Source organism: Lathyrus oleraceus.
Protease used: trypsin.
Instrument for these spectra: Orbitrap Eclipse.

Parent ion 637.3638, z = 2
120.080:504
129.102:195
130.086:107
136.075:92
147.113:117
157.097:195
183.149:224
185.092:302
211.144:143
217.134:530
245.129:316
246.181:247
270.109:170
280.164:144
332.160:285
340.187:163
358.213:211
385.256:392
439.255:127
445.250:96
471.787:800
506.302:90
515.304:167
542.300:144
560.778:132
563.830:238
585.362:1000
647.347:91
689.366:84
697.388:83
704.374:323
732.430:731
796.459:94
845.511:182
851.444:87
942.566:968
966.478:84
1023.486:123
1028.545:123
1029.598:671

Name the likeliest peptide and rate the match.
FPSPLFPIEVK [99%]

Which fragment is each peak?
147.113 -> y1 | 246.181 -> y2 | 585.362 -> y5 | 732.430 -> y6 | 845.511 -> y7 | 942.566 -> y8 | 471.787 -> y8²⁺ | 1029.598 -> y9 | 515.304 -> y9²⁺ | 563.830 -> y10²⁺ | 245.129 -> b2 | 332.160 -> b3 | 542.300 -> b5 | 689.366 -> b6 | 1028.545 -> b9 | 129.102 -> y1-H2O | 130.086 -> y1-NH3 | 506.302 -> y9-H2O²⁺ | 217.134 -> a2 | 157.097 -> internal-PS-CO | 183.149 -> internal-PL-CO | 185.092 -> internal-PS | 211.144 -> internal-PL | 340.187 -> internal-PIE | 358.213 -> internal-PLF | 439.255 -> internal-PIEV | 697.388 -> internal-PLFPIE | 120.080 -> Imm-F

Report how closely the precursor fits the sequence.
theoretical_mz=637.3632; error=+1.0 ppm.

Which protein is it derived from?
Peroxygenase 5 (KIW84_061258, A0A9D5A3Y6, Pisum sativum), residues 87 to 97; the same sequence is also encoded elsewhere (other genes: 1).